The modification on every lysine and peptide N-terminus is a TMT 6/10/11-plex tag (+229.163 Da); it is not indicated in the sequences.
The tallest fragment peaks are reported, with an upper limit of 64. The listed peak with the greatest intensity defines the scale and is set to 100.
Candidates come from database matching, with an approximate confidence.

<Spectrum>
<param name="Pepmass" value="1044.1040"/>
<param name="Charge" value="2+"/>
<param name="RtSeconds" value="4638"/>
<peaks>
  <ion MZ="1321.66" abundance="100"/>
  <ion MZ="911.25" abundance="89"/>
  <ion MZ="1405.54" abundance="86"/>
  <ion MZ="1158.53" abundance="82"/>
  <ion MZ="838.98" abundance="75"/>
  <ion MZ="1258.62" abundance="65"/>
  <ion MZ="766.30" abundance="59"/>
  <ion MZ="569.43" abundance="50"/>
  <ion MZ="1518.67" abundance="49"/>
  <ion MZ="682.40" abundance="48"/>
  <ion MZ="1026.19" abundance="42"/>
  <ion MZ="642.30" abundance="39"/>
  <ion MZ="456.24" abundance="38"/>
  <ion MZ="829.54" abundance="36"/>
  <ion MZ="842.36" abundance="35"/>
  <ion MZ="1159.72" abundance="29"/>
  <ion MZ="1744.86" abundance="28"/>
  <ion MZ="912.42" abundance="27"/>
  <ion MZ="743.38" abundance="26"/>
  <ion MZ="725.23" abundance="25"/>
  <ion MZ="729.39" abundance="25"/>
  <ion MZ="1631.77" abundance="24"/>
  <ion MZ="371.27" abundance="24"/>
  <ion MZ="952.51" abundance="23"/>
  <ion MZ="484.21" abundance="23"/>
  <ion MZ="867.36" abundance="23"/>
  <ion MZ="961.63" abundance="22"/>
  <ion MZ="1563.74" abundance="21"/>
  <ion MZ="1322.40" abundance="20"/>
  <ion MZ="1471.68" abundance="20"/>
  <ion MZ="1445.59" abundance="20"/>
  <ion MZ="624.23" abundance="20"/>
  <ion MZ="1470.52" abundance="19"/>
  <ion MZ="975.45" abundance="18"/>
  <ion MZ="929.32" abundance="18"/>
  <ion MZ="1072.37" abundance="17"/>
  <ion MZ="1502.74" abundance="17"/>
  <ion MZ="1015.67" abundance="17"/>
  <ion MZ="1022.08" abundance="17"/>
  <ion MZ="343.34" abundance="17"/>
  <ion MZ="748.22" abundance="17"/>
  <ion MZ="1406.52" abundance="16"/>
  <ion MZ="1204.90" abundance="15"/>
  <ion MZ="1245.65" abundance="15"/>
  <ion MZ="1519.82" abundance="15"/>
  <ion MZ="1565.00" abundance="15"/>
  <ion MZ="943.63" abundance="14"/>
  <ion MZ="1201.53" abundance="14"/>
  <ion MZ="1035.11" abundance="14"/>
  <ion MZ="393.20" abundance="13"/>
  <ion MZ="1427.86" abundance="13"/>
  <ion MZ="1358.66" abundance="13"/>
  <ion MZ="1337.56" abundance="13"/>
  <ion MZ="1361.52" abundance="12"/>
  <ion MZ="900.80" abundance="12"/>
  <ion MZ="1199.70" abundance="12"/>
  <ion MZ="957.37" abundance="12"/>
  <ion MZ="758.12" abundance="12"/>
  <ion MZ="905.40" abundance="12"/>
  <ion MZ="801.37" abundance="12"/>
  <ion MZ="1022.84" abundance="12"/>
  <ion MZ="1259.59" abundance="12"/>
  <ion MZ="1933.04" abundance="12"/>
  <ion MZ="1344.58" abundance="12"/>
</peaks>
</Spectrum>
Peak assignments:
y6: 642.30
y7 +S: 729.39
y8 +L: 842.36
y10 +TE: 1072.37
y11 +E: 1201.53
y12 +G: 1258.62
y13 +F: 1405.54
y14 +L: 1518.67
y15 +L: 1631.77
y16 +L: 1744.86
b2 +IL: 456.24
b3 +L: 569.43
b4 +L: 682.40
b5 +F: 829.54
b7 +GE: 1015.67
b9 +TE: 1245.65
b10 +L: 1358.66
y6-H2O: 624.23
p-H2O 2+: 1035.11
y12 M+1: 1259.59
y13 M+1: 1406.52
y14 M+1: 1519.82
Possible sequences:
#1 ILLLFGETELSPTATPR | 0.99
Mods: only the fixed ones
Formula: C93[13C]4H160N21[15N]O28
Monoisotopic mass: 2086.1877 Da
Mass error: +2.8 ppm
Share of listed intensity explained: 39%
Taxon: Homo sapiens
Order taken from the database: T8-E9, P12-R17

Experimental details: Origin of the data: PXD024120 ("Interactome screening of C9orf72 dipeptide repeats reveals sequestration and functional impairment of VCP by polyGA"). Derived from Homo sapiens. Digestion protease: trypsin. Mass spectrometer: Orbitrap Fusion Lumos. Fragmentation method: CID. The fragment scans are low resolution (about ±0.5 m/z).